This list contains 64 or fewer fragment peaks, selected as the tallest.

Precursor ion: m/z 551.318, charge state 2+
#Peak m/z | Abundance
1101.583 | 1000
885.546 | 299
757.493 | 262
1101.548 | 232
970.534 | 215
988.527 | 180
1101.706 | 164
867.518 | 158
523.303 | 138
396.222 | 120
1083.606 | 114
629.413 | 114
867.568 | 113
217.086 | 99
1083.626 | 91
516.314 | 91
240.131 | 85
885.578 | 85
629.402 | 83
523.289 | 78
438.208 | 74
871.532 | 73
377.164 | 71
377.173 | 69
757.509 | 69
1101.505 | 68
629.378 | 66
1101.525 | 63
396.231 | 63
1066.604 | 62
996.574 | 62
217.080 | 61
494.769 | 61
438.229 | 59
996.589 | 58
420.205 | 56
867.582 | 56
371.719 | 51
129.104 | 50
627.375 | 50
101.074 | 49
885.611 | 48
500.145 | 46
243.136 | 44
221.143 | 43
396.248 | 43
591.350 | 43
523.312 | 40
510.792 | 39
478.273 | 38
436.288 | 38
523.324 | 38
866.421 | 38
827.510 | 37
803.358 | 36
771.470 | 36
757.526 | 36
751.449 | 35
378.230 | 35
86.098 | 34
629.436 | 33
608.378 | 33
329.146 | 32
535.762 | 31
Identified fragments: 885.55 is y7 | 757.49 is y6 | 970.53 is b8 | 516.31 is y4 | 629.40 is y5 | 217.08 is b2 | 996.59 is y8-H2O | 371.72 is b6²⁺ | 243.14 is y2-H2O | 86.10 is L/I immonium
Sequence: SEQKLRVEL
Estimated confidence: near certain
Also possible: none
Intensity explained: 20%
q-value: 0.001
From protein: Protein unc-13 homolog D (UNC13D, Q70J99)
Organism: Homo sapiens
Order not shown by the fragments: S1-E2, V7-E8

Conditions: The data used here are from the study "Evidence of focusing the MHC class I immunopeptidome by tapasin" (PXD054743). Source species: Homo sapiens. The sample: strain: LCL 721.220; material: B-lymphoblast cell line; genotype: HLA-B*44:05 with tapasin; extract: MHC class I immunoaffinity purified peptides, acid eluted; fraction: 6. Undigested sample; no protease applied. The instrument was TripleTOF 5600.